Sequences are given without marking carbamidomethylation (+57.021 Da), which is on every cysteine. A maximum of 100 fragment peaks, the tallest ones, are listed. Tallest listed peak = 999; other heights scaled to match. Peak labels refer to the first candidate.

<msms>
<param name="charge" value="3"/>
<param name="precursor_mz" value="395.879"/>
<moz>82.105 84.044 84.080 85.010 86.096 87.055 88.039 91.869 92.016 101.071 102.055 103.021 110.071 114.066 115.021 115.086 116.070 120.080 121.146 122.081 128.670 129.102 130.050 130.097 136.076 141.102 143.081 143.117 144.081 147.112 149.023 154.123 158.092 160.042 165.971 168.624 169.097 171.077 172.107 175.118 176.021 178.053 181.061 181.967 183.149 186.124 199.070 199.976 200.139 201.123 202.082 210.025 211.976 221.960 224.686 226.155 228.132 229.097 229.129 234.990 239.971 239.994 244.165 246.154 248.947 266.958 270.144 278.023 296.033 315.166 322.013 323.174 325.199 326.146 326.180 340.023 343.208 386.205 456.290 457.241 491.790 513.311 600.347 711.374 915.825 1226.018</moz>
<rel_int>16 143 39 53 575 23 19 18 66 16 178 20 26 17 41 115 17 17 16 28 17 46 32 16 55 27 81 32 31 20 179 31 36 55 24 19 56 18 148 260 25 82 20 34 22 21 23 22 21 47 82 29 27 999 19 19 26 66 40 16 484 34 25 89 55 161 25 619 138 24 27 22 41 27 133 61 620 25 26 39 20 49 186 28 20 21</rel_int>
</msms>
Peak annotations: 175.118: y1, 246.154: y2, 343.208: y3, 172.107: y3++, 456.290: y4, 513.311: y5, 600.347: y6, 143.081: b2, 457.241: b5, 158.092: y1-NH3, 229.129: y2-NH3, 325.199: y3-H2O, 326.180: y3-NH3, 711.374: y7-H2O, 326.146: b4-H2O, 115.086: a2, 315.166: int. SNL, 386.205: int. ASNL, 84.044: imm. E-H2O, 86.096: imm. L/I, 87.055: imm. N, 102.055: imm. E
Top hit: AASNLESGIPAR
Estimated confidence: 0.99
Runners-up: -
PTMs: none; Matched intensity: 40%; Bond coverage: 8 of 11; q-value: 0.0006; Observed mass: 1184.615 Da; Cleavage: one end was not made by the enzyme; Residues the ladder does not order: S3-L5

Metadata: The sample comes from Mus musculus. The sample: strain: C57BL/6J; material: testis; time: 8 weeks of age; extract: calmodulin immunoprecipitation eluate. The peptides result from digestion with trypsin. MS instrument: Q Exactive HF. Charge deconvolution was applied to those fragments whose charge was readable.